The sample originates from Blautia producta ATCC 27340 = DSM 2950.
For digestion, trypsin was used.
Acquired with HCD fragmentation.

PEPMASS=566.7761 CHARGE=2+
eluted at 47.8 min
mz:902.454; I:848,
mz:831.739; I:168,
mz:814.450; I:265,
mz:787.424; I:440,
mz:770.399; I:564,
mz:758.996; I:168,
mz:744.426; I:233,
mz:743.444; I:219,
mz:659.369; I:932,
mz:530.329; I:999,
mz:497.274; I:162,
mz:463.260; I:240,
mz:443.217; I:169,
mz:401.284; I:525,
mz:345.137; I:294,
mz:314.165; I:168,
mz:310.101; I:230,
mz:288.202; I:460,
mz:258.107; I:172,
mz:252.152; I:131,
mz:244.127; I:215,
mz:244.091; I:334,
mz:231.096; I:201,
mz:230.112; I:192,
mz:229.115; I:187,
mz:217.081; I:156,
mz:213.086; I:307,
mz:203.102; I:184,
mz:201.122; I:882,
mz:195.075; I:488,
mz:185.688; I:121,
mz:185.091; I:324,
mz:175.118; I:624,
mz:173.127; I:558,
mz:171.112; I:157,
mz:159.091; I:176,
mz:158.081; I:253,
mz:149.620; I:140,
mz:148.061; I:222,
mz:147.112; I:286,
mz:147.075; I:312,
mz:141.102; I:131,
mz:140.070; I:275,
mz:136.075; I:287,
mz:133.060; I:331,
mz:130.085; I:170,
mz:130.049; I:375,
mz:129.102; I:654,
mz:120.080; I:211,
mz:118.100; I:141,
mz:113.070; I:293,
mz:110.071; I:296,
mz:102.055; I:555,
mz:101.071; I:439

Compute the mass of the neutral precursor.
1131.538 Da, which is the difference m/z − 1.00728 multiplied by 2.

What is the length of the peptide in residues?
Peptide length = 9 residues.

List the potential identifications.
ETDQEELLR
Match confidence: near certain
Other possibilities: none

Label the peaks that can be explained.
101.071 → immonium Q
102.055 → a1
175.118 → y1
203.102 → a2
213.086 → b2-H2O
231.096 → b2
288.202 → y2
345.137 → int(TDQ)
401.284 → y3
443.217 → y7-NH3^2
530.329 → y4
659.369 → y5
770.399 → y6-NH3
787.424 → y6
902.454 → y7

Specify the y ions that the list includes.
y1, y2, y3, y4, y5, y6 and y7.

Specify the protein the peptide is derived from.
Ribose/galactose/methyl galactoside import ATP-binding protein (GXM18_24945, A0ABX6JEB3), residues 488 to 496.

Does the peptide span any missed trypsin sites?
None were missed.

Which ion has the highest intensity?
You are looking at y4 at m/z 530.329, which corresponds to the last 4 residues (ELLR), charge 1+.